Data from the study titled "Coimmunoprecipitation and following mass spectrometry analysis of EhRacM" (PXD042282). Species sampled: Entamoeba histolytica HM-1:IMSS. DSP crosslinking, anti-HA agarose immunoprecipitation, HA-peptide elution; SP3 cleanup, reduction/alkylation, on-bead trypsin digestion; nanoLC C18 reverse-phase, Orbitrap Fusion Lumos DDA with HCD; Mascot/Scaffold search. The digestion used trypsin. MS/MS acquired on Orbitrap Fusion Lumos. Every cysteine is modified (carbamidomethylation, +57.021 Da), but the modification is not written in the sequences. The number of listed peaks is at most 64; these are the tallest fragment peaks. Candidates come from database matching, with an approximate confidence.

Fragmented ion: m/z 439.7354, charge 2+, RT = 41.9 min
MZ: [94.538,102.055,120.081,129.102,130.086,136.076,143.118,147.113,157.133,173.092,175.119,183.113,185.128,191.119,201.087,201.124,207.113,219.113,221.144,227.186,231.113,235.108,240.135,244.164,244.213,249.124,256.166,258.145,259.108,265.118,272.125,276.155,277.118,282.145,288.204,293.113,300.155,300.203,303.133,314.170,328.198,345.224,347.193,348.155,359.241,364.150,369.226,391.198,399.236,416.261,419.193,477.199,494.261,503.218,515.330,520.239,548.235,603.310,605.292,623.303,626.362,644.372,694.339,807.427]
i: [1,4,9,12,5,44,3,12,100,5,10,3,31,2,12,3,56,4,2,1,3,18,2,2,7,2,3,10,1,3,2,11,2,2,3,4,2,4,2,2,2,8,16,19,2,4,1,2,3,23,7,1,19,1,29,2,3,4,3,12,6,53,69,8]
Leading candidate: ALAEFAEK (firm)
Modifications: none; Molecular formula: C40H63N9O13; Mass error: +1.9 ppm; Intensity explained: 55%; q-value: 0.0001; Order not shown by the fragments: none
Assignments: 157.133 [a2]; 694.339 [y6]; 185.128 [b2]; 348.155 [int. AEF]; 494.261 [y4]; 347.193 [y3]; 129.102 [y1-H2O]; 623.303 [y5]; 147.113 [y1]; 201.087 [int. AE]; 276.155 [y2]; 258.145 [y2-H2O]; 120.081 [immonium F]; 807.427 [y7]; 419.193 [int. AEFA]; 173.092 [int. AE-CO]; 130.086 [y1-NH3]; 102.055 [immonium E]; 603.310 [b6]; 219.113 [int. FA]; 256.166 [b3]; 605.292 [y5-H2O]; 277.118 [int. EF]; 249.124 [int. EF-CO]; 314.170 [int. LAE]; 191.119 [int. FA-CO]; 259.108 [int. EF-H2O]; 477.199 [int. EFAE]